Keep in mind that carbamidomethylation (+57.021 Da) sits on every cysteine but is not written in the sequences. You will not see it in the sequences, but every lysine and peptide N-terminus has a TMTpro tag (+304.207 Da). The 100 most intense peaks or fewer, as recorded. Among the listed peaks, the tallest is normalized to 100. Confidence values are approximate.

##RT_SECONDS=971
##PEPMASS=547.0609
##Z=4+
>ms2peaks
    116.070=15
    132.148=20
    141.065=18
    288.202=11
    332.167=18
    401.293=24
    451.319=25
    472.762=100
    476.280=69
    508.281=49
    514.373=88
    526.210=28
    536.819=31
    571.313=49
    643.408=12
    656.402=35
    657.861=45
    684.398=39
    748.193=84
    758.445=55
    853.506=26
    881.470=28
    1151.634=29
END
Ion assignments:
288.202 → y(2)+
401.293 → y(3)+
514.373 → y(4)+
643.408 → y(5)+
758.445 → y(6)+
571.313 → b(2)+
684.398 → b(3)+
472.762 → b(5)++
508.281 → b(6)++
657.861 → b(9)++
853.506 → y(7)-H2O+
656.402 → a(3)+
132.148 → tag reporter
Candidates:
  EHLLM(ox)ALADLDELLIR - 0.99
Modifications: oxidation on M5 | Theoretical neutral mass: 2184.2149 Da | Error: -0.2 ppm | Intensity explained: 62% | Backbone bonds with an ion: 10 of 15 | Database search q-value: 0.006 | Protein match: Basement membrane-specific heparan sulfate proteoglycan core protein (HSPG2, P98160) | Measured neutral mass: 2184.214 Da

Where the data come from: Species sampled: Homo sapiens. Digestion protease: trypsin. For these measurements the instrument was Orbitrap Astral and fragmentation was done by HCD.